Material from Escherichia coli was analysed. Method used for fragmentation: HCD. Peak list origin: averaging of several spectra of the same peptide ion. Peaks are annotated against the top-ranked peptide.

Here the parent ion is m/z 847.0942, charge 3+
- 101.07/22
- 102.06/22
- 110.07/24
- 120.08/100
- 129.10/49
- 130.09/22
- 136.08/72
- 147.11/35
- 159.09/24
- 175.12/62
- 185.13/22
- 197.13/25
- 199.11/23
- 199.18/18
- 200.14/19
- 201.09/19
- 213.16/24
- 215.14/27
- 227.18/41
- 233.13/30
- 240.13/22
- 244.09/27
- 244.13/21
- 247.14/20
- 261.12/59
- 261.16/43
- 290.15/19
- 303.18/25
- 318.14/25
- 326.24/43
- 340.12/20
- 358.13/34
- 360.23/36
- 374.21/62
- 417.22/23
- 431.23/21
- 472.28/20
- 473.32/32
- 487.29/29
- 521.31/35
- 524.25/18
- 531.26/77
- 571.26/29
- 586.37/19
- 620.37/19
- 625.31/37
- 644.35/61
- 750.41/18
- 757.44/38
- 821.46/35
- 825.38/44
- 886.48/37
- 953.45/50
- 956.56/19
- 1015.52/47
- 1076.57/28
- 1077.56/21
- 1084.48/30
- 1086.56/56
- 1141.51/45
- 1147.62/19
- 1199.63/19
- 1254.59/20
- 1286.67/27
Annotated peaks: [(175.12, "y1"), (303.18, "y3"), (417.22, "y4"), (531.26, "y5"), (644.35, "y6"), (757.44, "y7"), (886.48, "y8"), (1015.52, "y9"), (1086.56, "y10"), (1199.63, "y11"), (1286.67, "y12"), (101.07, "imm. Q"), (102.06, "imm. E")]
Interpretation: RGAPQNAEQMGISLAEELLNNGAR
Match probability: 0.90
PTMs: none
Monoisotopic mass: 2538.2609 Da
Share of listed intensity explained: 24%
Backbone bonds with an ion: 11 of 23
Order not shown by the fragments: R1-I12, G22-A23